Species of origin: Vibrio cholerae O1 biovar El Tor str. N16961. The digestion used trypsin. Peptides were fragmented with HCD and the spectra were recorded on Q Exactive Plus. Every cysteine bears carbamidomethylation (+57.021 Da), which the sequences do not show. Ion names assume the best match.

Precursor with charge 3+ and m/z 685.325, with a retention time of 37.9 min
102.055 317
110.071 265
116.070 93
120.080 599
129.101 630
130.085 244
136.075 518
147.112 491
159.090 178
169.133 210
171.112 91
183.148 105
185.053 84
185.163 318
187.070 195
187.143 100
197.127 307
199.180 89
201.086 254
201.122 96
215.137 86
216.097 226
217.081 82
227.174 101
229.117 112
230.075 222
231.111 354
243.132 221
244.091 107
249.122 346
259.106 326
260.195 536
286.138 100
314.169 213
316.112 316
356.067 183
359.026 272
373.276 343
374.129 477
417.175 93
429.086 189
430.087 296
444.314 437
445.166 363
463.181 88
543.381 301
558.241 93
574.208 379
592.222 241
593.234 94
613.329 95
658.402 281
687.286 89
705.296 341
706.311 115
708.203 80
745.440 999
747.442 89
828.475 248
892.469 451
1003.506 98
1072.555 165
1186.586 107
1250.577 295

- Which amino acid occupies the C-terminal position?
  It is lysine (K).

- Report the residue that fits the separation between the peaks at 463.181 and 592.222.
  Gap: 129.041 | Match: glutamate (E) | Residue mass: 129.043

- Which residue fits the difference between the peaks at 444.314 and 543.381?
  The step is 99.067; valine (V) has residue mass 99.068 and matches it.

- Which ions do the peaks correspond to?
  102.06 is a1 | 120.08 is F immonium | 129.10 is y1-18 | 130.09 is y1-17 | 147.11 is y1 | 171.11 is VA internal | 187.07 is DA internal | 187.14 is y3(2+) | 199.18 is LL-28 internal | 201.09 is AE internal | 215.14 is EL-28 internal | 227.17 is LL internal | 230.08 is GGD internal | 243.13 is EL internal | 249.12 is a2 | 259.11 is b2-18 | 260.20 is y2 | 286.14 is DVA internal | 314.17 is AEL internal | 316.11 is DAE internal | 373.28 is y3 | 374.13 is b3-18 | 444.31 is y4 | 445.17 is b4-18 | 463.18 is b4 | 543.38 is y5 | 574.21 is b5-18 | 592.22 is b5 | 658.40 is y6 | 687.29 is b6-18 | 705.30 is b6 | 745.44 is y7 | 828.48 is y8-64 | 892.47 is y8 | 1003.51 is y9-18 | 1186.59 is y12-64 | 1250.58 is y12

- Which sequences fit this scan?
  EFDAELVGGDEM[Oxidation]SDVALLK
P(correct): 99%

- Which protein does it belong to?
  peptidase Do (VC_0566, Q9KUF5), residues 127 to 145.

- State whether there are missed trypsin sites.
  None present.

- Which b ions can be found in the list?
  b4, b5 and b6.

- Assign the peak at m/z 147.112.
  m/z 147.112, ion y1, the last residue (K), charge 1+.